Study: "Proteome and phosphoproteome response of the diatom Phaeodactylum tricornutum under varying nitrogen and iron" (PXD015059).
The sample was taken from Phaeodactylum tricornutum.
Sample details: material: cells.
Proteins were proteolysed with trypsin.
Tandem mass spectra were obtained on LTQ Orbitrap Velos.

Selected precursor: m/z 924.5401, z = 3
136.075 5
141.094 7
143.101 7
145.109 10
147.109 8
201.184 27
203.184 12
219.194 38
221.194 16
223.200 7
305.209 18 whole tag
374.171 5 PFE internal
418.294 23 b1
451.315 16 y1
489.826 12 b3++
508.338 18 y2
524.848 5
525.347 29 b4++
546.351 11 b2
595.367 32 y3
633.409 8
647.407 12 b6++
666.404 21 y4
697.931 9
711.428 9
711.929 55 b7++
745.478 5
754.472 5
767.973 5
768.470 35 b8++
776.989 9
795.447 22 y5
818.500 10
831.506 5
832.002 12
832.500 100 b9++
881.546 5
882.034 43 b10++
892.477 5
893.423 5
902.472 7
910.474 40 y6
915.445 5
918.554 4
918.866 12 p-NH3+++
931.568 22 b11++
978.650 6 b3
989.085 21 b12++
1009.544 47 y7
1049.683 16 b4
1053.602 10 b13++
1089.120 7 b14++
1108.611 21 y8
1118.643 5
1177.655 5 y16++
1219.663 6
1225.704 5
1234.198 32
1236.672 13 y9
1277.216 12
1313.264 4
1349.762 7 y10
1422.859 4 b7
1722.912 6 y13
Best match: (+304.21)-LQK(+304.21)APFEIQVVDEASGK(+304.21) - 0.99
Chemical formula: C104[13C]21H207N30[15N]3O36; Monoisotopic mass: 2770.5997 Da; Precursor mass error: -0.4 ppm; Explained intensity: 69%; Protein's organism: Phaeodactylum tricornutum; Stretches of unproven order: P5-F6